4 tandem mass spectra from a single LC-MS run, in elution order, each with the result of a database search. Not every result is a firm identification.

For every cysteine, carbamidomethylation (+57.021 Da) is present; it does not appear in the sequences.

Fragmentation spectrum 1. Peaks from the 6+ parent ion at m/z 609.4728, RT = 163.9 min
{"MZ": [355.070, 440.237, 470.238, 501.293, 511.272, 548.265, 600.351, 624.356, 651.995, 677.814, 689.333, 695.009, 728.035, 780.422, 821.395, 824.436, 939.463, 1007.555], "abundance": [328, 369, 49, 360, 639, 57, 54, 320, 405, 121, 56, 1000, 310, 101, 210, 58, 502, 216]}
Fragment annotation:
- 440.237: y(4)
- 511.272: y(5) +A
- 624.356: y(6) +L
- 824.436: y(8) +EA
- 939.463: y(9) +D
- 470.238: y(9)++
- 677.814: y(13)++
- 821.395: b(14)++
- 651.995: b(17)+++ +LAQ
- 695.009: b(18)+++ +E
- 728.035: b(19)+++ +V
ID: KRPGMYTDTSRPNHLAQEVIDNSVDEALAGHAR picked at isotope +3 (prob. 0.85)
Formula: C153H246N50O52S
Matched intensity: 77%
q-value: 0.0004

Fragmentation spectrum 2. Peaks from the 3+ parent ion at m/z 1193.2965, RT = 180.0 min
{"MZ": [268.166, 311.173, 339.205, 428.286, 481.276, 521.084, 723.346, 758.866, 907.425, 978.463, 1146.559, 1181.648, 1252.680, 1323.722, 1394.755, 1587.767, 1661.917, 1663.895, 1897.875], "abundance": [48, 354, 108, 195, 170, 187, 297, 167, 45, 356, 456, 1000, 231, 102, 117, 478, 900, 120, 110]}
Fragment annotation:
- 428.286: y(4)
- 1181.648: y(13)
- 1252.680: y(14) +A
- 1323.722: y(15) +A
- 1394.755: y(16) +A
- 1661.917: y(19) +PVA
- 907.425: b(8)
- 978.463: b(9) +A
- 1146.559: b(11) +PA
- 268.166: APV internal
- 311.173: AAAP internal
- 481.276: PVAAAA internal
ID: TPAAQQFYAPAPM(+15.99)AAAPAAAPVAAAAPAAEATAAAPALK picked at isotope +3 (prob. 0.50); or TPAAQQFYAPAPMAAAP(+15.99)AAAPVAAAAPAAEATAAAPALK picked at isotope +3 (prob. 0.10)
The fragments leave the site open.

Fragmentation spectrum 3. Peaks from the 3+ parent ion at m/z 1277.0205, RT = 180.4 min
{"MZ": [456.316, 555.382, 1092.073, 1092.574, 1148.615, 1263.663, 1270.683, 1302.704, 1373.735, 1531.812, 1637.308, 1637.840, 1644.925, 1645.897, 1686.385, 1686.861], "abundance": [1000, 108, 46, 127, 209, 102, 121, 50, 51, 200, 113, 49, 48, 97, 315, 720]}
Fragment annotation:
- 456.316: y(4)
- 555.382: y(5) +V
- 1302.704: y(12)
- 1373.735: y(13) +A
- 1531.812: y(15) +SA
- 1092.073: b(21)++
- 1148.615: b(22)++ +I
- 1686.385: b(33)++
- 1270.683: parent-NH3+++
- 1092.574: b(21)++ iso1
ID: GALKNIVHGINHGEISADDKIISAASCTTNAIVPVLK picked at isotope +2 (prob. 0.25); or GALKNIVHGINHGDITADDKIISAASCTTNAIVPVLK picked at isotope +2 (prob. 0.25)
The evidence is split between these peptides.

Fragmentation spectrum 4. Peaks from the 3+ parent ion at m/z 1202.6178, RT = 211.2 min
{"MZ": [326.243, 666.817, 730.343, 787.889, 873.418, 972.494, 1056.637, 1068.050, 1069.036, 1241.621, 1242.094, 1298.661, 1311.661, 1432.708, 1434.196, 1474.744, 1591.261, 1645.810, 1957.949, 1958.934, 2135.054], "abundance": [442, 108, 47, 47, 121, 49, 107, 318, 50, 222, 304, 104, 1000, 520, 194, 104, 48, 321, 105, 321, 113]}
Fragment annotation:
- 1056.637: y(9)
- 2135.054: y(19)
- 1068.050: y(19)++
- 1241.621: y(22)++ +MTD
- 1432.708: y(26)++
- 326.243: b(3) +VIL
ID: VILVNSNPATIMTDPAM(+15.99)ADATYIEPIKWQSVAK picked at isotope +2 (prob. 0.25); or VILVNSNPATIMTDPSMADATYIEPIKWQSVAK picked at isotope +2 (prob. 0.25); or VILVN(+0.98)SNPATIMTDPAM(+15.99)ADATYIEPIKWQSVAK picked at isotope +1 (prob. 0.05); or VILVNSN(+0.98)PATIMTDPAM(+15.99)ADATYIEPIKWQSVAK picked at isotope +1 (prob. 0.05)

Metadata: Sample: Pseudomonas putida KT2440. The proteins underwent trypsin digestion. The mass spectrometer used for acquisition was LTQ Orbitrap XL.